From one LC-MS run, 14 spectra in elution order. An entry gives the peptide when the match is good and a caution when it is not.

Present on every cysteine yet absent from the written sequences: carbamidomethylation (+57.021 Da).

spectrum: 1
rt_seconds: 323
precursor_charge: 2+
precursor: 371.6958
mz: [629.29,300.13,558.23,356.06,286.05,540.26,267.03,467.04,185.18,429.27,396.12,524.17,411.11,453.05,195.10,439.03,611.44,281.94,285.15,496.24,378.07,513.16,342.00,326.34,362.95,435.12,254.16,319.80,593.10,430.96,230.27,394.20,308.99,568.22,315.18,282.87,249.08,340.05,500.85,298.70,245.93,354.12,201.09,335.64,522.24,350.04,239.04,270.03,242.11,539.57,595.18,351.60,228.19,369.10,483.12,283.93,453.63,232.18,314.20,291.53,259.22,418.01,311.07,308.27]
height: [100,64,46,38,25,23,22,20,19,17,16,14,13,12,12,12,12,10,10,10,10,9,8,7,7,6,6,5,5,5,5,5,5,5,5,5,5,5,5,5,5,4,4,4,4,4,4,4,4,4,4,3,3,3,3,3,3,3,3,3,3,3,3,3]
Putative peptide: LADGPNR 25%
Peak labels: 185.18 = b2; 300.13 = b3; 540.26 = y5-H2O or a6; 558.23 = y5; 568.22 = b6; 629.29 = y6

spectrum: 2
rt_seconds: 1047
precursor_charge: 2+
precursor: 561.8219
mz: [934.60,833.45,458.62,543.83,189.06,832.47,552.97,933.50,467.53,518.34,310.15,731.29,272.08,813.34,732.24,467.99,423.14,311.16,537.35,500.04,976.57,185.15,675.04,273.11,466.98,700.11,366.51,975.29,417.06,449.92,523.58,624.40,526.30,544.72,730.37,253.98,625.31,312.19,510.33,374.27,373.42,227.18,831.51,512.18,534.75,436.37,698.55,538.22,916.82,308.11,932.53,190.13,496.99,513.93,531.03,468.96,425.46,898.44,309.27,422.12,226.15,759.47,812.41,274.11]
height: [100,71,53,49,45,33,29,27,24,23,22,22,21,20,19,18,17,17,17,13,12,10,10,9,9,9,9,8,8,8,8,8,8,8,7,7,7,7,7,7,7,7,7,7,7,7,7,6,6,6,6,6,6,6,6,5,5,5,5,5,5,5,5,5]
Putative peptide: none found

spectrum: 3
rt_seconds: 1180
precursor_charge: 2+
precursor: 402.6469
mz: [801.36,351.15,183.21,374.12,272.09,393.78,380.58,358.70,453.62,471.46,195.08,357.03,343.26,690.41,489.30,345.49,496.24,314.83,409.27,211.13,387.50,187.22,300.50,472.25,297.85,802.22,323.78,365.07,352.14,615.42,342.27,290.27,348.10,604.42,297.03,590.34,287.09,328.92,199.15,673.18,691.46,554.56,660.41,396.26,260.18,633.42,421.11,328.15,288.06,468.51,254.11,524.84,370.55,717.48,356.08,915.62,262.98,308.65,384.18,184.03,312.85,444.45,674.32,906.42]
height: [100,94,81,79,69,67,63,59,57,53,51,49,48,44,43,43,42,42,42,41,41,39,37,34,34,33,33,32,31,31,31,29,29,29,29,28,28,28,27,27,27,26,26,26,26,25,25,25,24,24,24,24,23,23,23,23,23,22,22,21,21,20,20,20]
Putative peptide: unidentified

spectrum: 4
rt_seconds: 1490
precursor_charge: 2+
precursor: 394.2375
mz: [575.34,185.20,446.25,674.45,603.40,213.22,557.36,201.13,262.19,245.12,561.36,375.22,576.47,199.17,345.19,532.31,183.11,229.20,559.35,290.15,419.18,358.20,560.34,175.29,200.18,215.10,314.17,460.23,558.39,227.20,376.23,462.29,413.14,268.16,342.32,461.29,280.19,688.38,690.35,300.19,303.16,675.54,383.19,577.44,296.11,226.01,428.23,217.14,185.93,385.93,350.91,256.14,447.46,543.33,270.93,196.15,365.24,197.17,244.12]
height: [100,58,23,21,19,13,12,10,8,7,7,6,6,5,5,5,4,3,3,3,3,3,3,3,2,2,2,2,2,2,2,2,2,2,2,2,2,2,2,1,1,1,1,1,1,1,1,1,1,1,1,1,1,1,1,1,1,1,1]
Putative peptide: LVEAISR 95%
Elemental formula: C34H62N10O11
Error: +0.6 ppm
Bonds covered: 6 of 6
Order not fixed by the main ion series: none
Peak labels: 175.29 = y1; 185.20 = a2; 213.22 = b2; 245.12 = y2-NH3; 262.19 = y2; 314.17 = a3; 358.20 = y3-NH3; 375.22 = y3; 376.23 = y3 13C; 446.25 = y4; 557.36 = y5-H2O; 575.34 = y5; 576.47 = y5 13C; 674.45 = y6; 675.54 = y6 13C

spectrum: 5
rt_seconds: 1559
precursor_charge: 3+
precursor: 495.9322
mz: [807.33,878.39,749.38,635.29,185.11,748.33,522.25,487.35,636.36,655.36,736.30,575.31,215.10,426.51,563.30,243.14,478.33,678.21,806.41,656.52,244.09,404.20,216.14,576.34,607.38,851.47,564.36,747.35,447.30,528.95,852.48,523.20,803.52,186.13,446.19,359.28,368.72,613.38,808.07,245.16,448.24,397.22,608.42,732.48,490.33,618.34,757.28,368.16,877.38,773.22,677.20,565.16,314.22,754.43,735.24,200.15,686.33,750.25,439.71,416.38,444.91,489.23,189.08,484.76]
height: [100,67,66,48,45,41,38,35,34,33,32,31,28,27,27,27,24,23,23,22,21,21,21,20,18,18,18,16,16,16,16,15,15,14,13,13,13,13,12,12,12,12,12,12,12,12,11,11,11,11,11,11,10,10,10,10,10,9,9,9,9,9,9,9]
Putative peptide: RDSYLPVGSHNLK 85%
Elemental formula: C65H104N20O20
Error: +0.8 ppm
Bonds covered: 6 of 12
Order not fixed by the main ion series: R1-S3, S9-K13
Peak labels: 243.14 = y2-NH3; 359.28 = b3; 416.38 = b7++; 426.51 = y8++; 444.91 = b8++; 522.25 = b4; 523.20 = b4 13C; 618.34 = b5-NH3; 635.29 = b5; 655.36 = y6; 732.48 = b6; 754.43 = y7; 851.47 = y8

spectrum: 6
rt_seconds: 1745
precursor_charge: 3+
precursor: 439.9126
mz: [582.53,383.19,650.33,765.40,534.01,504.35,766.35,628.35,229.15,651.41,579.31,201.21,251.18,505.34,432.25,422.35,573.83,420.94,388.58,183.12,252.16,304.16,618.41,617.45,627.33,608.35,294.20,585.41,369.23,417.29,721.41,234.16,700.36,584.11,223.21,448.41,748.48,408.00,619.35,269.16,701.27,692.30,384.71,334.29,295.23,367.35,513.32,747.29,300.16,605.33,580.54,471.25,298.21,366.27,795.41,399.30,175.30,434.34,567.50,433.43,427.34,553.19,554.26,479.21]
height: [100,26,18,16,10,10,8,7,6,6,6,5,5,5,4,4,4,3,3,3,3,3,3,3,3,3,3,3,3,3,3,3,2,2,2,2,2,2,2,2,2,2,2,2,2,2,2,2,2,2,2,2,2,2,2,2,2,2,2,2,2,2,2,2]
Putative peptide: not identified

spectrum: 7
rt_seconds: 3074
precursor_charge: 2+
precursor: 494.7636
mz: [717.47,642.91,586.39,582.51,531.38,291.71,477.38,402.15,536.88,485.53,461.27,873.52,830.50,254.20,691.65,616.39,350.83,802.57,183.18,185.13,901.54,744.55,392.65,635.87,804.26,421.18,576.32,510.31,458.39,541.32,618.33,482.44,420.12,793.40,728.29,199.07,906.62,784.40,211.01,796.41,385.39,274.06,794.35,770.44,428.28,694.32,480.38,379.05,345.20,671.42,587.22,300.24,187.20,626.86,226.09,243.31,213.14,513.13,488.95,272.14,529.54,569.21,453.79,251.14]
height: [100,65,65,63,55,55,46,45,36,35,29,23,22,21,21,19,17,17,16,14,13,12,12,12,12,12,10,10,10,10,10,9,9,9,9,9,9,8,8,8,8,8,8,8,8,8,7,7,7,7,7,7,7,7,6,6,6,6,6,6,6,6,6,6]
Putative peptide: GTLWEGGIR 90%
Elemental formula: C44H69N13O13
Error: -1.1 ppm
Bonds covered: 5 of 8
Order not fixed by the main ion series: G1-T2, G7-R9
Peak labels: 254.20 = b3-H2O; 272.14 = b3; 345.20 = y3; 402.15 = y4; 458.39 = b4; 485.53 = prec-H2O++; 531.38 = y5; 569.21 = b5-H2O; 717.47 = y6; 796.41 = b8-H2O; 830.50 = y7

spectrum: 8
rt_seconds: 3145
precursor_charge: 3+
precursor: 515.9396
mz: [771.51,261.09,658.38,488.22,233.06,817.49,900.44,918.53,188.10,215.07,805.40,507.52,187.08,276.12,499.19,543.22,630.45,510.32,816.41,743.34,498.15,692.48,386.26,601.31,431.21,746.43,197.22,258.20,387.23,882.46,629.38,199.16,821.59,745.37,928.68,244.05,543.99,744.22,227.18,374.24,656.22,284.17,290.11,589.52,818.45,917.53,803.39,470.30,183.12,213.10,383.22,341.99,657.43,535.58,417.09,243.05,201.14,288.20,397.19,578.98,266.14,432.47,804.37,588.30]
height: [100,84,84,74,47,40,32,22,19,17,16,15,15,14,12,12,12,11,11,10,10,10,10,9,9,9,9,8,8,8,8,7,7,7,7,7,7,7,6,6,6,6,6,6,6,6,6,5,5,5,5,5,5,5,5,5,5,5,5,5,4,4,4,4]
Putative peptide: no peptide assigned

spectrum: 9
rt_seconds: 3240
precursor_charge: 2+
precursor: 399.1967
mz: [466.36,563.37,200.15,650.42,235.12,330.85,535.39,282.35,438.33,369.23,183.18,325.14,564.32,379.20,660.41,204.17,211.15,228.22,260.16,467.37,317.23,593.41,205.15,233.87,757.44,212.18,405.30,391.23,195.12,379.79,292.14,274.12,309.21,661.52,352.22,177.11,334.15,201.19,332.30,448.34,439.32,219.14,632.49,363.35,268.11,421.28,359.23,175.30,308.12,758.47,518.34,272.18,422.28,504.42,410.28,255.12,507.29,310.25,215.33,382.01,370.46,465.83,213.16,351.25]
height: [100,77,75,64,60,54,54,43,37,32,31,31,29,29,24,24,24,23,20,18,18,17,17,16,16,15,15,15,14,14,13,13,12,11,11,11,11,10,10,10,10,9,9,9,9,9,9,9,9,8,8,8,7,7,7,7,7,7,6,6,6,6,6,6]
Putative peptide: unassigned

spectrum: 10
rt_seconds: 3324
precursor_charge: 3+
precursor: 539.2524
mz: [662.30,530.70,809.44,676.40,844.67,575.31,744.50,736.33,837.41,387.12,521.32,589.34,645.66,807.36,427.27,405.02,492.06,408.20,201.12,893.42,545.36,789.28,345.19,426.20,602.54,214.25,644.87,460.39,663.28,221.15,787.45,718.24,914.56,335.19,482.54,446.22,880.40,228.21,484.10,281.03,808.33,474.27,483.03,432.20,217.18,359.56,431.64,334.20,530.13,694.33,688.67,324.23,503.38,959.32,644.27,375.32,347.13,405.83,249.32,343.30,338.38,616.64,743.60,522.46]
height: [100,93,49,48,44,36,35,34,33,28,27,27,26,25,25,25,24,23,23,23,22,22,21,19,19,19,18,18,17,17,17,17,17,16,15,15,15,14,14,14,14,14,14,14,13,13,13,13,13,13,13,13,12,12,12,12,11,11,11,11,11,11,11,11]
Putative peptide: EGHWPEAFSEVAEK 95%
Elemental formula: C73H102N18O24
Error: +2.4 ppm
Bonds covered: 7 of 13
Order not fixed by the main ion series: E1-H3, W4-E6, A12-K14
Peak labels: 324.23 = b3; 347.13 = y3; 446.22 = y4; 521.32 = b9++; 575.31 = y5; 662.30 = y6; 663.28 = y6 13C; 736.33 = b6; 807.36 = b7; 808.33 = b7 13C; 809.44 = y7; 880.40 = y8

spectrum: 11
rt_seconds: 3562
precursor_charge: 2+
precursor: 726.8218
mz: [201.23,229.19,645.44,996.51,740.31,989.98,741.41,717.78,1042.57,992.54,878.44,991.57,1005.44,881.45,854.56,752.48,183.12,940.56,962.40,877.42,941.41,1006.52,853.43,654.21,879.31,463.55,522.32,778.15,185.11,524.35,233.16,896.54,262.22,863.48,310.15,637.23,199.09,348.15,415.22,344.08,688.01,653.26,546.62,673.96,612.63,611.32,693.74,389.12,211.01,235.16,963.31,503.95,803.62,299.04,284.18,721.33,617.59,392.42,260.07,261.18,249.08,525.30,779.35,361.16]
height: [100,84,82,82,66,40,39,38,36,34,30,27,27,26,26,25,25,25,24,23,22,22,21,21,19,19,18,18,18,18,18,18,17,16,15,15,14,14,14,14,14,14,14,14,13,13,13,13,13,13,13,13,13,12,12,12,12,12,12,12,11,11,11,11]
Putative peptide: EVVEDEDDDFLK 95%
Elemental formula: C62H93N13O27
Error: -0.9 ppm
Bonds covered: 7 of 11
Order not fixed by the main ion series: E1-V2, V3-E4, D9-F10, L11-K12
Peak labels: 201.23 = a2; 229.19 = b2; 260.07 = y2; 310.15 = b3-H2O; 522.32 = y4; 637.23 = y5; 717.78 = prec-H2O++; 752.48 = y6; 863.48 = y7-H2O; 881.45 = y7; 996.51 = y8

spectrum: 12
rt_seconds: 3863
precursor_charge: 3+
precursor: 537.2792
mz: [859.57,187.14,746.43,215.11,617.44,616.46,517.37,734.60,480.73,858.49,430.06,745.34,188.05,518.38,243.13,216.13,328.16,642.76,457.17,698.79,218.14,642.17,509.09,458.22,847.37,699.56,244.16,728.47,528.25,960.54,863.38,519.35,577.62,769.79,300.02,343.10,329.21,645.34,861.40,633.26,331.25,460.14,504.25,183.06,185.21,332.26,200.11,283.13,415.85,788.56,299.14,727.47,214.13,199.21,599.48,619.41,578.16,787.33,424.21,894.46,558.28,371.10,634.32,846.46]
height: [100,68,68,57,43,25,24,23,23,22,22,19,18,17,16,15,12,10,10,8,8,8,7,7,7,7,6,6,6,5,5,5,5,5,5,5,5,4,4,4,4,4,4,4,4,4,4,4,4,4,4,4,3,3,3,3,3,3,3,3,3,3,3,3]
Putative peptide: unidentified

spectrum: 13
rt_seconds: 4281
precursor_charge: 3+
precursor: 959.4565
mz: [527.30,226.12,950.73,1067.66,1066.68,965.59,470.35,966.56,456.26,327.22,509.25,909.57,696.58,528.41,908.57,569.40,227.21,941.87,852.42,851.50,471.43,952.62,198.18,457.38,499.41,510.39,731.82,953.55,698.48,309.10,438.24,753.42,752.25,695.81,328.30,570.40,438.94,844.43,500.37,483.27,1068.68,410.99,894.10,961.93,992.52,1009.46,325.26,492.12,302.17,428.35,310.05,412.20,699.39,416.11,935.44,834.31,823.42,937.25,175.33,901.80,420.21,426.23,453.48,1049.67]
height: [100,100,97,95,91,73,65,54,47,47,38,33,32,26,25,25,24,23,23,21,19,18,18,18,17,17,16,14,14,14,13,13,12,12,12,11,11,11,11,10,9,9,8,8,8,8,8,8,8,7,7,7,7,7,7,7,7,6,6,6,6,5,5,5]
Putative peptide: unknown

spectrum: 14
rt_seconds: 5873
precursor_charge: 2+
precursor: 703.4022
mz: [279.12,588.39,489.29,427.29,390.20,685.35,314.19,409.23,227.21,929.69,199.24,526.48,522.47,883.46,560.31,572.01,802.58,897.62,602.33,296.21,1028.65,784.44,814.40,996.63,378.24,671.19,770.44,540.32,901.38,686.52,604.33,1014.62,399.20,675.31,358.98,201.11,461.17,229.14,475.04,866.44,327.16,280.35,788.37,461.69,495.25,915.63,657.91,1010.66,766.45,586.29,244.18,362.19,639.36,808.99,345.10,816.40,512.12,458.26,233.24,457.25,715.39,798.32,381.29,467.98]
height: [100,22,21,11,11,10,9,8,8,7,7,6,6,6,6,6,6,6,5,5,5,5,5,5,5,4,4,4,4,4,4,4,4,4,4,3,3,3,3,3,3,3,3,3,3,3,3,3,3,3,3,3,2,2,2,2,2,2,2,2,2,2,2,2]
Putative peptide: LLYVLEADSAIAK 45%; alternatively TPYLITIPTATSK 5%
Different peptides fit this precursor.
Peak labels (best match): 199.24 = a2; 201.11 = y2-NH3; 227.21 = b2; 314.19 = y3-NH3; 362.19 = a3; 390.20 = b3; 489.29 = y5 or b4; 586.29 = y6-H2O; 602.33 = b5; 604.33 = y6; 675.31 = y7; 784.44 = b7-H2O; 802.58 = b7

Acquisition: Species: Mus musculus. Experimental condition: material: oncogene-expressing (E1A, HRas G12V) mouse embryonic fibroblasts; genotype: control shRNA (Renilla); medium: DMEM with 10% FBS. The enzyme used for digestion was trypsin. MS2 spectra: HCD, acquired on Orbitrap Eclipse. The fragment scans are low resolution (about ±0.5 m/z).